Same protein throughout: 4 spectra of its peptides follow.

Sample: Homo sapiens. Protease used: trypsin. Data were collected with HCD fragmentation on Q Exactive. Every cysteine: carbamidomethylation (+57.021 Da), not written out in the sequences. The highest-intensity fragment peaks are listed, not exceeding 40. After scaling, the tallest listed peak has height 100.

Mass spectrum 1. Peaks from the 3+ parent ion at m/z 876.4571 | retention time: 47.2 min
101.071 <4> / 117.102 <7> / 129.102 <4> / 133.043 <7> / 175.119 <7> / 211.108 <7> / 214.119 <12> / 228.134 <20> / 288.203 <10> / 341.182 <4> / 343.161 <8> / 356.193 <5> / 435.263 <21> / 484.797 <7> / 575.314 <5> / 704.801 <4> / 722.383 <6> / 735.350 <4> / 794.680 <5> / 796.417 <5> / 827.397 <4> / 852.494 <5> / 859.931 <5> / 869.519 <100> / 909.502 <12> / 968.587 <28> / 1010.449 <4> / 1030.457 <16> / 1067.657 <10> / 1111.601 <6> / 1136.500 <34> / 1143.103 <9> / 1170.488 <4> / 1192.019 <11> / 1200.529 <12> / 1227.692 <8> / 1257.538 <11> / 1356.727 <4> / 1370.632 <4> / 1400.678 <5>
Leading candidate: VNEPDKLITTCECVVPNLKELR [almost certain, 99%]
Fragment assignments:
133.04: immonium C(cam)
175.12: y1
214.12: b2
228.13: int NL
288.20: y2
341.18: int PDK
343.16: b3
435.26: y7++
484.80: y8++
796.42: b7
852.49: y7-NH3
859.93: y14++
869.52: y7
909.50: b8
968.59: y8
1067.66: y9
1111.60: b10
1143.10: y19++
1227.69: y10
1356.73: y11
1400.68: b12

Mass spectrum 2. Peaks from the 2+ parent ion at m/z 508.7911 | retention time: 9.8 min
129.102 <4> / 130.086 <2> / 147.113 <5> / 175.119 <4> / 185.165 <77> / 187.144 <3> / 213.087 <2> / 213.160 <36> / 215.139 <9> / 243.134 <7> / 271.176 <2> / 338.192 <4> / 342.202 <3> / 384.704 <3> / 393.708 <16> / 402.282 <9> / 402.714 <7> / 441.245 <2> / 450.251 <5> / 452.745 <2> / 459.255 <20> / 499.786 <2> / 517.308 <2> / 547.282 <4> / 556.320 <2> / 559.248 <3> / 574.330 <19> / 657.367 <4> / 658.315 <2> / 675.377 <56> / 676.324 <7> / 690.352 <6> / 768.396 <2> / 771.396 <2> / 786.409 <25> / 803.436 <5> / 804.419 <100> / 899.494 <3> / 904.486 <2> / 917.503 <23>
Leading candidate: VLETGDRVK [almost certain, 99%]
Fragment assignments:
129.10: y1-H2O
130.09: y1-NH3
147.11: y1
185.17: a2
213.16: b2
215.14: int LE-CO
243.13: int LE
338.19: y6++
342.20: b3
393.71: y7-H2O++
402.28: y3
402.71: y7++
450.25: y8-H2O++
459.26: y8++
499.79: precursor-H2O++
517.31: y4
556.32: y5-H2O
574.33: y5
657.37: y6-H2O
675.38: y6
771.40: b7
786.41: y7-H2O
804.42: y7
899.49: y8-H2O
917.50: y8

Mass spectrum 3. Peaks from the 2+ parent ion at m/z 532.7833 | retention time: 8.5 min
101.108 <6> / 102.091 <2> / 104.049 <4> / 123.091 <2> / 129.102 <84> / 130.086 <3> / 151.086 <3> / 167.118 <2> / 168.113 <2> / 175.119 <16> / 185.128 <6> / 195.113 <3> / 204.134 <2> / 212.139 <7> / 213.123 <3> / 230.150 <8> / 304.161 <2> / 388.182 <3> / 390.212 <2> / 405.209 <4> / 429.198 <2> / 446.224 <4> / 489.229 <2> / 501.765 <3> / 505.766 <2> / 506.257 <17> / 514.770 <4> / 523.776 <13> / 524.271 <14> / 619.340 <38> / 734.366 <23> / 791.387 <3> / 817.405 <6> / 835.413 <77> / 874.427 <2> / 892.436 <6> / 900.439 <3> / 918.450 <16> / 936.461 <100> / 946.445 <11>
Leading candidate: KTTDLTTER [almost certain, 99%]
Fragment assignments:
101.11: a1
175.12: y1
212.14: b2-H2O
213.12: b2-NH3
230.15: b2
304.16: y2
388.18: y3-NH3
405.21: y3
429.20: b4-NH3
446.22: b4
489.23: y4-NH3
506.26: y4
523.78: precursor-H2O++
524.27: precursor-NH3++
619.34: y5
734.37: y6
817.41: y7-H2O
835.41: y7
918.45: y8-H2O
936.46: y8

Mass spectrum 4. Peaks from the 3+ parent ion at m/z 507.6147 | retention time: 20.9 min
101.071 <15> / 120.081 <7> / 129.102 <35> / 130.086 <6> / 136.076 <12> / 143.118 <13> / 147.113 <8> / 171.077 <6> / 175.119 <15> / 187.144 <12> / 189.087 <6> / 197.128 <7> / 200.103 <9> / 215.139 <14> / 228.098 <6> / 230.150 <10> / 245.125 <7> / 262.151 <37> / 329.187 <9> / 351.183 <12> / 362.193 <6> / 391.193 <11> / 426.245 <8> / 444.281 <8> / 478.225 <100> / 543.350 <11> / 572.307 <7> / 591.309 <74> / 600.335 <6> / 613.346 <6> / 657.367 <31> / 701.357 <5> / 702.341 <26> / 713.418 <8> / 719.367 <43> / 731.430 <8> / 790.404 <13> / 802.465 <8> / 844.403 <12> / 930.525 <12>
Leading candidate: TKTIVSTAQISESR [almost certain, 98%]
Fragment assignments:
101.07: immonium Q
171.08: int ST-H2O
175.12: y1
187.14: int TI-CO
189.09: int ST
197.13: int TI-H2O
200.10: int AQ
215.14: int TI
230.15: b2
245.13: y2-NH3
262.15: y2
351.18: y6-H2O++
391.19: y3
444.28: b4
478.23: y4
543.35: b5
591.31: y5
701.36: y6-H2O
702.34: y6-NH3
713.42: b7-H2O
719.37: y6
731.43: b7
790.40: y7
802.47: b8
930.53: b9

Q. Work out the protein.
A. Titin (TTN, Q8WZ42).